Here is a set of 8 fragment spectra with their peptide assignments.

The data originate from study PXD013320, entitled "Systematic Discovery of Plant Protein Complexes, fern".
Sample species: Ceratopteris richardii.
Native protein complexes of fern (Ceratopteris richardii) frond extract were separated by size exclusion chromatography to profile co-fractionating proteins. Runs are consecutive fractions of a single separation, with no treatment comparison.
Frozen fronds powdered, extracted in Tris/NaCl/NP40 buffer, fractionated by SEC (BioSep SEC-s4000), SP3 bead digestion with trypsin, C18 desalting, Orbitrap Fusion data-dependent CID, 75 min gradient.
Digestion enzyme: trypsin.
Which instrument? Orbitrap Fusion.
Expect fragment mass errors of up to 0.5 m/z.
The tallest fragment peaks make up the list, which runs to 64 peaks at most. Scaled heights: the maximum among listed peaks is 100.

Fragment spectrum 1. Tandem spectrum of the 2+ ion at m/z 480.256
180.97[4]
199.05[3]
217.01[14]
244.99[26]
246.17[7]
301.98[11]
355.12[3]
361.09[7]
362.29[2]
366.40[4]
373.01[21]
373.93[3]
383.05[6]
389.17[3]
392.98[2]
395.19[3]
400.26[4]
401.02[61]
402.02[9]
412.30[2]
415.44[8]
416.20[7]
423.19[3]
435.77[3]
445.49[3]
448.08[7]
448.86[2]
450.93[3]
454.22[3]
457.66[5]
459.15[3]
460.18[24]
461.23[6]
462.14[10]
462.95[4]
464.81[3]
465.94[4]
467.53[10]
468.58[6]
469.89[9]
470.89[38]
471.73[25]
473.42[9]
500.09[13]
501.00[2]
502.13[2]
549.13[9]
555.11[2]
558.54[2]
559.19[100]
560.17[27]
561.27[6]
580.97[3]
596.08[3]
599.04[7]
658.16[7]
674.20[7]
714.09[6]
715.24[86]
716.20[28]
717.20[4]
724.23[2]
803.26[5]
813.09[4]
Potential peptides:
1) DEGVVVDVK (confidence 99%)
Calculated mass: 958.4971 Da
Assigned peaks: 559.19: y5+ | 715.24: y7+ | 401.02: b4+ | 470.89: prec-H2O++ | 716.20: y7+ isotope | 560.17: y5+ isotope | 244.99: b2+ | 460.18: y4+ | 373.01: a4+ | 217.01: a2+ | 500.09: b5+ | 301.98: b3+ | 402.02: b4+ isotope | 361.09: y3+ | 461.23: y4+ isotope | 383.05: b4-H2O+ | 501.00: b5+ isotope

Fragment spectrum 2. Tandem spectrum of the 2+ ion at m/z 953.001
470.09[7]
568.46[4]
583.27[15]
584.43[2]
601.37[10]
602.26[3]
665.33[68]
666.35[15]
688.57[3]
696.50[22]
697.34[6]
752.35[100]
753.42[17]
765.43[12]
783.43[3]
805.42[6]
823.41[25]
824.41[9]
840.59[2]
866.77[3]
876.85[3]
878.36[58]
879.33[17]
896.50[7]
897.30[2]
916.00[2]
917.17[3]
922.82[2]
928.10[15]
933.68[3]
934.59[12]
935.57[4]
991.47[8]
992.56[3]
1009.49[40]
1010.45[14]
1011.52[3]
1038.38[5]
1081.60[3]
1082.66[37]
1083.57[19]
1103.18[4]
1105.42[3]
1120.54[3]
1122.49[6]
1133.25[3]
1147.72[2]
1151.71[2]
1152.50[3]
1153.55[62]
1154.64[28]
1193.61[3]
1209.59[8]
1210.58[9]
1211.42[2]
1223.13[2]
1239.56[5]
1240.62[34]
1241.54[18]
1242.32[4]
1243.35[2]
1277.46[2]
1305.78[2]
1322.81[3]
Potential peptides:
1) (+42.01)-AEVQLLSLWASPFVM(+15.99)R (confidence 99%)
Calculated mass: 1903.9866 Da
Assigned peaks: 752.35: y6+ | 665.33: y5+ | 1153.55: b10+ | 1009.49: y8+ | 1082.66: b9+ | 1240.62: b11+ | 1154.64: b10+ isotope | 823.41: y7+ | 696.50: b6+ | 1083.57: b9+ isotope | 1241.54: b11+ isotope | 753.42: y6+ isotope | 583.27: b5+ | 666.35: y5+ isotope | 1010.45: y8+ isotope | 765.43: b7-H2O+ | 824.41: y7+ isotope | 991.47: y8-H2O+ | 1209.59: y10+ | 896.50: b8+ | 470.09: b4+ | 805.42: y7-H2O+ | 697.34: b6+ isotope | 1122.49: y9+ | 1322.81: y11+ | 783.43: b7+ | 992.56: y8-H2O+ isotope | 584.43: b5+ isotope

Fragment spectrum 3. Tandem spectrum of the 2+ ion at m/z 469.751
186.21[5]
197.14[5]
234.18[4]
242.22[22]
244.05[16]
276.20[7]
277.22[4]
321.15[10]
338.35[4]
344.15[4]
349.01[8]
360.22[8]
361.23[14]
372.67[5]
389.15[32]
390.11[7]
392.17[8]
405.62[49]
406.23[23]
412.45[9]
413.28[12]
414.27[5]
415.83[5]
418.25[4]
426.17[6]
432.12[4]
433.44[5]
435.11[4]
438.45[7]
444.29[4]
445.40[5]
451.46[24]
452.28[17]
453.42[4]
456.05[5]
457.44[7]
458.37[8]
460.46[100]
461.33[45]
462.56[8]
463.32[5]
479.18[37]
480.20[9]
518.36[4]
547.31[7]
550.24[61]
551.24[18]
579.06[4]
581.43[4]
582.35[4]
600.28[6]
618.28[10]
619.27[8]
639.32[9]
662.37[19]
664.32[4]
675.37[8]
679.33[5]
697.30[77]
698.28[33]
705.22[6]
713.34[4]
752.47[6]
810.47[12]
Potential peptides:
1) GALFASASSK (confidence 99%)
Calculated mass: 937.4869 Da
Assigned peaks: 460.46: prec-H2O++ | 697.30: y7+ | 550.24: y6+ | 405.62: y8++ | 479.18: y5+ | 698.28: y7+ isotope | 389.15: b4+ | 242.22: b3+ | 551.24: y6+ isotope | 361.23: a4+ | 810.47: y8+ | 321.15: y3+ | 618.28: b7+ | 480.20: y5+ isotope | 392.17: y4+ | 390.11: b4+ isotope | 547.31: b6+ | 600.28: b7-H2O+ | 679.33: y7-H2O+ | 234.18: y2+

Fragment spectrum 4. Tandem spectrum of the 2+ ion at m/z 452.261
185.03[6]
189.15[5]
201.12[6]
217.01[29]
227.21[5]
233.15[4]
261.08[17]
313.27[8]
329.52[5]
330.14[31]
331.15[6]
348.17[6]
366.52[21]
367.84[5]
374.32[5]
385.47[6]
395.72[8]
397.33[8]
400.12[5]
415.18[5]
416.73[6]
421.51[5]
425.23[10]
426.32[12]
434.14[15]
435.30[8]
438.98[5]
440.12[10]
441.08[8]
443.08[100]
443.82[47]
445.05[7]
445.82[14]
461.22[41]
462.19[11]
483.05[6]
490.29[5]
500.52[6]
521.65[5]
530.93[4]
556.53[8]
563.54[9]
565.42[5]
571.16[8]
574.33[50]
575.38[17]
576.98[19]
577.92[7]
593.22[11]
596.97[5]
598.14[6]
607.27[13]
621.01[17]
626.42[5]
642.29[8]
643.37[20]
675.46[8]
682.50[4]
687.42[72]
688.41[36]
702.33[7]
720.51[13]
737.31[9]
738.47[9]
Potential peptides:
1) TDLLSLGGK (confidence 99%)
Calculated mass: 902.5073 Da
Assigned peaks: 443.08: prec-H2O++ | 687.42: y7+ | 574.33: y6+ | 461.22: y5+ | 688.41: y7+ isotope | 330.14: b3+ | 217.01: b2+ | 643.37: b6+ | 575.38: y6+ isotope | 261.08: y3+ | 462.19: y5+ isotope | 425.23: b4-H2O+ | 415.18: a4+ | 189.15: a2+

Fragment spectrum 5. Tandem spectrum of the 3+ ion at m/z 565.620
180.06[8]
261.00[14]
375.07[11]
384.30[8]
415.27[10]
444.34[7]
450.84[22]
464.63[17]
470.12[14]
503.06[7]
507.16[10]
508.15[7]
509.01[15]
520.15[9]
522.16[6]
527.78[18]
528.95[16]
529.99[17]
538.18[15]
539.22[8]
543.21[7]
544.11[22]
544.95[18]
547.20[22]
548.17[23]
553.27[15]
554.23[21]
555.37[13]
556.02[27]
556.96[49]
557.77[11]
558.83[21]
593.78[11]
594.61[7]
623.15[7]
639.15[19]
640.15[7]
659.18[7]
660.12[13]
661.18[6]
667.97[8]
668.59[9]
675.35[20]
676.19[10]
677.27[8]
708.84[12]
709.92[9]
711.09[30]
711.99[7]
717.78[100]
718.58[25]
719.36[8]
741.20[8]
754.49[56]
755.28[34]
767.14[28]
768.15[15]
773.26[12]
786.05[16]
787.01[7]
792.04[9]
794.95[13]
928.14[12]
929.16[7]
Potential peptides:
1) IM(+15.99)VEKDPVQTSFER (confidence 99%)
Calculated mass: 1693.8345 Da
Assigned peaks: 717.78: y12++ | 767.14: y6+ | 639.15: y5+ | 464.63: b8++ | 538.18: y4+ | 768.15: y6+ isotope | 261.00: b2+ | 928.14: b8+ | 415.27: b7++ | 668.59: y11++ | 384.30: y6++ | 659.18: y11-H2O++ | 640.15: y5+ isotope | 929.16: b8+ isotope

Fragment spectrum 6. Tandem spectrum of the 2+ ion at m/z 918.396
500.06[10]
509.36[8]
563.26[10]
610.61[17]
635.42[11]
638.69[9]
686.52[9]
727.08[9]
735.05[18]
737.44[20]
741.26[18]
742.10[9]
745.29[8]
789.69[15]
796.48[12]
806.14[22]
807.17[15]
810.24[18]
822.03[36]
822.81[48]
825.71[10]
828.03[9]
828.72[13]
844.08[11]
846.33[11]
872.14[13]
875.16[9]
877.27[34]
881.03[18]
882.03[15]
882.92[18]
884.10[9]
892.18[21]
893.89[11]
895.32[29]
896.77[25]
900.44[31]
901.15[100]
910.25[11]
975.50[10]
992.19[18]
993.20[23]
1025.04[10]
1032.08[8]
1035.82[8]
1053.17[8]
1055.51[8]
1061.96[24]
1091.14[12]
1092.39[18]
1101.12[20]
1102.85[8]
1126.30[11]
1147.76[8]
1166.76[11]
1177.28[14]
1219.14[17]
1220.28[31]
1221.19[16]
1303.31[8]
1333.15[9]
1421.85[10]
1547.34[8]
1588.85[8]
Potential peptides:
1) DEEGSVQVDAATTNEDR (confidence 99%)
Calculated mass: 1834.7817 Da
Assigned peaks: 877.27: y8+ | 806.14: y7+ | 1101.12: b11+ | 735.05: y6+ | 992.19: y9+ | 1219.14: y11+ | 796.48: y15++ | 1091.14: y10+ | 844.08: b8+ | 500.06: b5-H2O+ | 727.08: b7-H2O+ | 745.29: b7+ | 1303.31: b13+

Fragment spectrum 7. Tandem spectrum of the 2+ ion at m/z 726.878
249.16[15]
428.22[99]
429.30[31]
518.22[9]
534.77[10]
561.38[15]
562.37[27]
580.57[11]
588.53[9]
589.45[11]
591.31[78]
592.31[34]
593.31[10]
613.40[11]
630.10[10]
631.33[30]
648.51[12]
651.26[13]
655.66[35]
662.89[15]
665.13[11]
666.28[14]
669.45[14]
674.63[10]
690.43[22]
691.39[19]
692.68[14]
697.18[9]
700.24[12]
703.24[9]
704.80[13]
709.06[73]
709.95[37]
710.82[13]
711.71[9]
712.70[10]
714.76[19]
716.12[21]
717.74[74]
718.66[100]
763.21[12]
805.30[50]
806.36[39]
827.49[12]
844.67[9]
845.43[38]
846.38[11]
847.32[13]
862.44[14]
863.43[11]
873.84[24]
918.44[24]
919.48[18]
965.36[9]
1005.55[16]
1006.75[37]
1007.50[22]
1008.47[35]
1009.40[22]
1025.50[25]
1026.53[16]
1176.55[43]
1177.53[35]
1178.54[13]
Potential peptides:
1) YLGNSLDVYPVGR (confidence 99%)
Calculated mass: 1451.7409 Da
Assigned peaks: 718.66: prec-NH3++ | 428.22: y4+ | 591.31: y5+ | 717.74: prec-H2O++ | 805.30: y7+ | 1176.55: y11+ | 1177.53: y11+ isotope | 1008.47: b9-NH3+ | 592.31: y5+ isotope | 429.30: y4+ isotope | 631.33: b6-NH3+ | 1025.50: b9+ | 918.44: y8+ | 690.43: y6+ | 1009.40: b9-NH3+ isotope | 1005.55: y9+ | 1026.53: b9+ isotope | 249.16: a2+ | 862.44: b8+ | 763.21: b7+ | 518.22: b5-NH3+

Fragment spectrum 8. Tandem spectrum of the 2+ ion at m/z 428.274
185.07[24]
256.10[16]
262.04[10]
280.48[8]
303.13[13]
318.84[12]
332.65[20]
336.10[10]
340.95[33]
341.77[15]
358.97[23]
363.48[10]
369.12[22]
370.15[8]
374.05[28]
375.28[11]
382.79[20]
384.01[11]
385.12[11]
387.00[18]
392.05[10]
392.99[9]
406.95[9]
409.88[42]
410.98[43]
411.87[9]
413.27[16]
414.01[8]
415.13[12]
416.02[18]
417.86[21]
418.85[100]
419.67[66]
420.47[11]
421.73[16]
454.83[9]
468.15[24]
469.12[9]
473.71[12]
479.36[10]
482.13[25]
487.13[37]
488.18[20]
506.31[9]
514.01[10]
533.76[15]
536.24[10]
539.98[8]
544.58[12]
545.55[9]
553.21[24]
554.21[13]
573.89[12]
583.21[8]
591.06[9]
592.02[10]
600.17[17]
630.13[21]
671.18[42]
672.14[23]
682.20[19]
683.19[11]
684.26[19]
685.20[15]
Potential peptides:
1) ALALIAQR (confidence 98%)
Calculated mass: 854.5338 Da
Assigned peaks: 418.85: prec-H2O++ | 671.18: y6+ | 487.13: y4+ | 374.05: y3+ | 482.13: b5+ | 185.07: b2+ | 553.21: b6+ | 672.14: y6+ isotope | 369.12: b4+ | 600.17: y5+ | 256.10: b3+ | 303.13: y2+ | 583.21: y5-NH3+ | 370.15: b4+ isotope